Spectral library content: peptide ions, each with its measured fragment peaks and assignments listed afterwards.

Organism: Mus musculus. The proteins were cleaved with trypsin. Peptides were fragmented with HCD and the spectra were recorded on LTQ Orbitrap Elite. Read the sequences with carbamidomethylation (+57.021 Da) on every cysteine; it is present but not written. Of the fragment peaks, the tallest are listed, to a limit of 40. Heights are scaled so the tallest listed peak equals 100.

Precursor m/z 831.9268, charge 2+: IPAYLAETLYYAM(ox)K
(181.556, 100)
(183.149, 18) = a2+
(211.144, 18) = b2+
(230.151, 18) = y2-CH4SO+
(231.098, 14)
(268.165, 24)
(282.182, 17) = b3+
(294.148, 15) = y2+
(332.161, 27) = int. PAY
(355.068, 25)
(365.184, 15) = y3+
(417.252, 24) = a4+
(445.246, 34) = b4+
(474.206, 19)
(516.282, 15) = int. PAYLA
(530.334, 15) = a5+
(558.328, 15) = b5+
(639.333, 20)
(775.385, 47) = y13++
(778.459, 35)
(786.426, 15)
(799.925, 50) = p-CH4SO++
(879.497, 26)
(905.443, 17) = y7+
(915.018, 30)
(915.502, 31)
(970.503, 15)
(988.536, 18)
(989.044, 24)
(1032.065, 29)
(1032.567, 43)
(1034.483, 21) = y8+
(1041.520, 17) = y9-CH4SO+
(1102.536, 14)
(1105.526, 43) = y9+
(1218.605, 38) = y10+
(1277.658, 29)
(1278.662, 48)
(1381.689, 15)
(1452.710, 17) = y12+
Match confidence: confident, 99%

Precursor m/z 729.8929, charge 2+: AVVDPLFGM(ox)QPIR
(129.102, 6)
(136.075, 8)
(143.117, 28) = a2+
(171.112, 39) = b2+
(175.118, 6) = y1+
(181.549, 14)
(183.148, 6) = int. PL-CO
(211.143, 6) = int. PL
(225.159, 5)
(270.180, 9) = b3+
(326.170, 7) = int. DPL
(358.161, 5)
(385.207, 16) = b4+
(385.256, 7) = y3+
(420.219, 5)
(477.241, 30)
(513.315, 5) = y4+
(537.791, 100) = y9++
(560.217, 7)
(576.311, 16)
(595.311, 13) = y10++
(673.304, 10)
(689.392, 19)
(717.370, 36) = y6+
(742.414, 6) = b7+
(772.370, 6)
(788.461, 28)
(818.429, 7)
(864.437, 35) = y7+
(885.465, 5)
(901.539, 8)
(917.496, 6)
(977.518, 7) = y8+
(1010.571, 8) = y9-CH4SO+
(1030.578, 5)
(1074.574, 48) = y9+
(1145.603, 6)
(1157.545, 5)
(1189.600, 18) = y10+
(1288.657, 6) = y11+
Match confidence: confident, 99%